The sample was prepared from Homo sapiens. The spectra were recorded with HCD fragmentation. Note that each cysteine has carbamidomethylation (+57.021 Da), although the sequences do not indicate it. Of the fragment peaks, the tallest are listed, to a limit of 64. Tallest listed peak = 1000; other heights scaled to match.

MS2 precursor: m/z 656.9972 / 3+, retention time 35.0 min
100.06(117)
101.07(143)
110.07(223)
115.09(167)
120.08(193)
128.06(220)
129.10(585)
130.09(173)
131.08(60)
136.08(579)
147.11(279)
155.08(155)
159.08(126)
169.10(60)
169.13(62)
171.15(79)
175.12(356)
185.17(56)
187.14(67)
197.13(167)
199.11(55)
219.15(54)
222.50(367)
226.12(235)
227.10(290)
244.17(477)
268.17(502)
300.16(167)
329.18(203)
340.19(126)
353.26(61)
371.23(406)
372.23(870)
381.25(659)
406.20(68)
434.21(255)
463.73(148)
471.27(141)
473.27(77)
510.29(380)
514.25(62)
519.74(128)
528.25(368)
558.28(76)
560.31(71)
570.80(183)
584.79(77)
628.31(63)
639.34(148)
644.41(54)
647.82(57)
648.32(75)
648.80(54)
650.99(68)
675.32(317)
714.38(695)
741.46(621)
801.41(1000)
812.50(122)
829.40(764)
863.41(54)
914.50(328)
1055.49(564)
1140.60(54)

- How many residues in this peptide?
  The peptide has 19 residues.

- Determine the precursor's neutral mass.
  1967.970 Da; that is (m/z − 1.00728) times 3.

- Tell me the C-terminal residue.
  Lysine (K).

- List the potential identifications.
  YNRPSGPGPELSGPSTPQK (very high)

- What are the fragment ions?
  y8 at 801.41; y3 at 372.23; b8 at 829.40; y7 at 714.38; y1-H2O at 129.10; imm Y at 136.08; b10 at 1055.49; b10^2+ at 528.25; y9 at 914.50; b6 at 675.32; internal PE at 227.10; y1 at 147.11; b3 at 434.21; internal PQ at 226.12; y6^2+ at 329.18; y11^2+ at 570.80; y1-NH3 at 130.09; internal GP at 155.08; b9^2+ at 463.73; imm Q at 101.07; internal PEL at 340.19; y4 at 473.27; b11^2+ at 584.79; y5 at 560.31; b8-H2O^2+ at 406.20; prec-H2O^3+ at 650.99; b12^2+ at 628.31; internal TP at 199.11; y11 at 1140.60

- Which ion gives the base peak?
  mz=801.41; ion=y8; description=the last 8 residues (SGPSTPQK), charge 1+

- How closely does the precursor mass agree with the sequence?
  We calculate m/z 656.9973, so the error is -0.2 ppm.

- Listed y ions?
  y1, y3, y4, y5, y6, y7, y8, y9 and y11.

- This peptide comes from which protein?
  SWI/SNF-related matrix-associated actin-dependent regulator of chromatin subfamily A member 2 (SMARCA2, P51531), residues 259 to 277.